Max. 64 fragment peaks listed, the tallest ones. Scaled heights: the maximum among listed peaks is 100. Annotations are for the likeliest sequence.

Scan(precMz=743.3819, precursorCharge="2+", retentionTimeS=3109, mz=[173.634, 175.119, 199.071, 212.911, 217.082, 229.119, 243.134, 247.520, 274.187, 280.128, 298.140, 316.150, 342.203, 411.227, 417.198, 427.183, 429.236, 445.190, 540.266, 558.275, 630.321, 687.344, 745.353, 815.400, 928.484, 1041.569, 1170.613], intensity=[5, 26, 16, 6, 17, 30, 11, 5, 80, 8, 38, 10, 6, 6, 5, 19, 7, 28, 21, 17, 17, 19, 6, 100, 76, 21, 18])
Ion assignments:
mz,ion
175.119,y1 +R
274.187,y2 +V
630.321,y6
687.344,y7 +G
815.400,y9 +AG
928.484,y10 +L
1041.569,y11 +I
1170.613,y12 +E
217.082,b2 +ES
316.150,b3 +V
445.190,b4 +E
558.275,b5 +I
199.071,b2-H2O
298.140,b3-H2O
427.183,b4-H2O
540.266,b5-H2O
417.198,a4
229.119,internal VE
243.134,internal EI
342.203,internal VEI
429.236,internal SVEI
Putative peptide: ESVEILAGGGPSDVR
Conf.: 99%
Molecular formula: C62H104N18O24
Theoretical neutral mass: 1484.7471 Da
Precursor mass error: +1.5 ppm
Intensity explained: 94%
Cleavages seen: 9 of 14
Measured neutral mass: 1484.749 Da

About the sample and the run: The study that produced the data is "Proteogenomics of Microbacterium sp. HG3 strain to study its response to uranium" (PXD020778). The biological source of the sample is Microbacterium sp. Sample details: strain: HG3. Enzyme: trypsin. Source instrument: Q Exactive HF.